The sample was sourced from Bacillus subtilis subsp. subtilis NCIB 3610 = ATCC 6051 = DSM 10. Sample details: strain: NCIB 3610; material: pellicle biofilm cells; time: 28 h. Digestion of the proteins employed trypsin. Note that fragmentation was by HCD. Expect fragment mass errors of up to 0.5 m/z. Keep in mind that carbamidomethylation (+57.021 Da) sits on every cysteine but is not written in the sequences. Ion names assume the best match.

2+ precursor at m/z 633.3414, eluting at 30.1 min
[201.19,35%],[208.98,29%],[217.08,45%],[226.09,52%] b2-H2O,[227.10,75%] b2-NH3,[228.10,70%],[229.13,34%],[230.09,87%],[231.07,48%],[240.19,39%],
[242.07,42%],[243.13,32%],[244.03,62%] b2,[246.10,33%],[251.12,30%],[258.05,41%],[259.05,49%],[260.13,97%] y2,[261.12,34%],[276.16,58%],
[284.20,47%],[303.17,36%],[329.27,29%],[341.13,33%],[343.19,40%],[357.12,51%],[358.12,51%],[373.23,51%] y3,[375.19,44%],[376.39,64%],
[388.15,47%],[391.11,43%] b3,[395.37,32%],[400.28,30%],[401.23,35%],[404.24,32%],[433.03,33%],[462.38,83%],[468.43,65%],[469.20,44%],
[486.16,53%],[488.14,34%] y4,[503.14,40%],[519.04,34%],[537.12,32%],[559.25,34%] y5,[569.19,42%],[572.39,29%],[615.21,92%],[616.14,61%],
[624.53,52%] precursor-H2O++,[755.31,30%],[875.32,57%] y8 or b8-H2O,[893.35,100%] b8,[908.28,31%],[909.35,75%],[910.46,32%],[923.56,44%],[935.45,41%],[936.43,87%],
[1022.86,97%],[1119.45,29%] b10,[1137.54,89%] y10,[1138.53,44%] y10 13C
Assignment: KDFSTQADILK
Est. probability: 99%
Other candidates: nothing close
PTMs: none
Formula: C56H92N14O19
Calculated monoisotopic mass: 1264.6663 Da
Explained intensity: 26%
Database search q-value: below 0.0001
Protein: SPbeta prophage-derived uncharacterized protein YopQ (yopQ, O34448)
Protein's organism: Bacillus subtilis
Measured neutral mass: 1264.668 Da
Residues whose order the peaks leave open: S4-Q6